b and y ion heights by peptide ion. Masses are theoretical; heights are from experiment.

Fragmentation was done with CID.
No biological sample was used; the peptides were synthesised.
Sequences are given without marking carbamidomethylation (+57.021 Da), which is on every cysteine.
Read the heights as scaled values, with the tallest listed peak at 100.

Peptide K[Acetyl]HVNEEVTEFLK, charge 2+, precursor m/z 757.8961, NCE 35
260.197 4 "y2",
308.172 55 "b2",
407.240 39 "b3",
439.722 2 "b7++",
490.246 2 "b8++",
521.283 6 "b4",
536.308 8 "y4",
554.780 6 "y9++",
628.301 5 "b10++",
637.356 18 "y5",
650.326 14 "b5",
672.843 40 "y11++",
684.843 2 "b11++",
736.424 10 "y6",
779.368 13 "b6",
865.467 19 "y7",
878.437 21 "b7",
979.484 7 "b8",
994.509 16 "y8",
1108.527 100 "b9",
1207.620 93 "y10",
1255.595 19 "b10",
1344.679 2 "y11",
1368.679 16 "b11"

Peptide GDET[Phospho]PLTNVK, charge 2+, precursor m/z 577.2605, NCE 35
173.056 2 "b2",
246.181 4 "y2",
302.098 5 "b3",
336.208 2 "y6++",
360.224 13 "y3",
461.272 30 "y4",
483.112 17 "b4",
491.236 11 "y8++",
548.750 100 "y9++",
671.409 41 "y6",
693.249 3 "b6",
794.297 7 "b7",
852.423 10 "y7",
908.340 6 "b8",
981.465 1 "y8",
1007.408 5 "b9"

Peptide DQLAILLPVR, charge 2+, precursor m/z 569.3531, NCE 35
175.119 2 "y1",
244.093 16 "b2",
357.177 21 "b3",
371.240 93 "y3",
428.214 39 "b4",
447.810 1 "y8++",
484.324 100 "y4",
541.298 64 "b5",
597.408 85 "y5",
654.382 72 "b6",
710.492 57 "y6",
767.466 80 "b7",
781.529 38 "y7",
894.614 18 "y8",
963.587 3 "b9"

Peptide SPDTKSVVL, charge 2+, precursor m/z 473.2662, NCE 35
185.092 11 "b2",
231.170 21 "y2",
300.119 8 "b3",
358.185 4 "b7++",
381.224 4 "y7++",
401.167 7 "b4",
407.719 54 "b8++",
417.271 3 "y4",
429.750 36 "y8++",
529.262 8 "b5",
545.366 8 "y5",
616.294 2 "b6",
646.413 12 "y6",
715.362 38 "b7",
761.440 32 "y7",
814.430 100 "b8"

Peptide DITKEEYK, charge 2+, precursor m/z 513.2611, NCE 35
147.113 2 "y1",
229.118 12 "b2",
229.634 8 "b4++",
284.634 2 "y4++",
310.176 90 "y2",
330.166 7 "b3",
348.682 2 "y5++",
399.206 50 "y6++",
439.219 8 "y3",
440.208 3 "b7++",
455.748 53 "y7++",
458.261 3 "b4",
568.261 24 "y4",
587.304 8 "b5",
696.356 27 "y5",
716.346 83 "b6",
797.404 100 "y6",
879.409 11 "b7"

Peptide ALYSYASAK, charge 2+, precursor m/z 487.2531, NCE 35
185.128 22 "b2",
305.182 4 "y3",
348.192 8 "b3",
376.219 5 "y4",
395.193 28 "y7++",
435.224 5 "b4",
451.735 4 "y8++",
539.282 10 "y5",
598.287 2 "b5",
626.314 27 "y6",
669.324 2 "b6",
789.378 100 "y7"

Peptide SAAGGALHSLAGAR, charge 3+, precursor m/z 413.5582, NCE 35
159.076 9 "b2",
230.114 3 "b3",
374.215 3 "y4",
433.230 2 "b10++",
448.259 1 "y9++",
476.770 4 "y10++",
505.281 16 "y11++",
540.799 100 "y12++",
576.318 1 "y13++"

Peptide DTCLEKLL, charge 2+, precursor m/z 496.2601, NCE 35
217.082 7 "b2",
245.186 16 "y2",
251.665 1 "y4++",
373.281 21 "y3",
374.171 9 "b6++",
377.113 10 "b3",
388.223 32 "y6++",
430.713 47 "b7++",
438.747 71 "y7++",
490.197 8 "b4",
502.324 9 "y4",
615.408 75 "y5",
619.239 27 "b5",
747.334 32 "b6",
775.438 23 "y6",
860.418 100 "b7"

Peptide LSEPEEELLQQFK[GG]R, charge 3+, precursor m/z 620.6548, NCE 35
201.123 5 "b2",
330.166 4 "b3",
346.696 2 "y4++",
410.725 6 "y5++",
417.257 8 "y2",
467.267 11 "y6++",
523.809 8 "y7++",
556.261 1 "b5",
564.325 16 "y3",
588.330 7 "y8++",
652.852 4 "y9++",
685.304 2 "b6",
692.384 14 "y4",
717.373 3 "y10++",
765.899 100 "y11++",
814.346 5 "b7",
820.442 8 "y5",
830.420 74 "y12++",
843.423 2 "b13++",
873.936 29 "y13++",
927.431 9 "b8",
933.526 2 "y6",
1040.515 3 "b9"